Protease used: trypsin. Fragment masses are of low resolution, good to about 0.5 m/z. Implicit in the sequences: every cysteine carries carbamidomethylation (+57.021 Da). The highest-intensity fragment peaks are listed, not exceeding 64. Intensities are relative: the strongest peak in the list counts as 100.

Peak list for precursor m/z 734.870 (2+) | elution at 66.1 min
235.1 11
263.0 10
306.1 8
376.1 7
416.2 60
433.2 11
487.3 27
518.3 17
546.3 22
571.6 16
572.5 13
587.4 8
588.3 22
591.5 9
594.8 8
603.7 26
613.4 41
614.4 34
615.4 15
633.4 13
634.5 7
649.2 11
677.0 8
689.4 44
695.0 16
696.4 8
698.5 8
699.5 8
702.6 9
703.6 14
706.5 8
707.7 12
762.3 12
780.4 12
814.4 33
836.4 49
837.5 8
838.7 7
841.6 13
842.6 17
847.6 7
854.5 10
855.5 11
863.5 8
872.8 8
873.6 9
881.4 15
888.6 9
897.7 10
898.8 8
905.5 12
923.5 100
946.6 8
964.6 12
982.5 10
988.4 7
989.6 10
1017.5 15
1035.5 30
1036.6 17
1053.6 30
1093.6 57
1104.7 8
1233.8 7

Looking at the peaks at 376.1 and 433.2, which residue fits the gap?
The distance between the peaks is 57.1, which fits the residue mass of glycine (G), 57.0.

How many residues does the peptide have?
14 amino acid residues.

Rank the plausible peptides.
DFIGISFTTAPDGK (confidence 0.99)

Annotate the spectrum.
235.1 → a2+
263.0 → b2+
376.1 → b3+
416.2 → y4+
433.2 → b4+
487.3 → y5+
518.3 → a5+
546.3 → b5+
588.3 → y6+
594.8 → y12-H2O++
633.4 → b6+
689.4 → y7+
780.4 → b7+
836.4 → y8+
837.5 → y8+ isotope
863.5 → b8-H2O+
881.4 → b8+
905.5 → y9-H2O+
923.5 → y9+
964.6 → b9-H2O+
982.5 → b9+
1035.5 → b10-H2O+
1036.6 → y10+
1053.6 → b10+
1093.6 → y11+

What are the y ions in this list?
y4, y5, y6, y7, y8, y9, y10 and y11.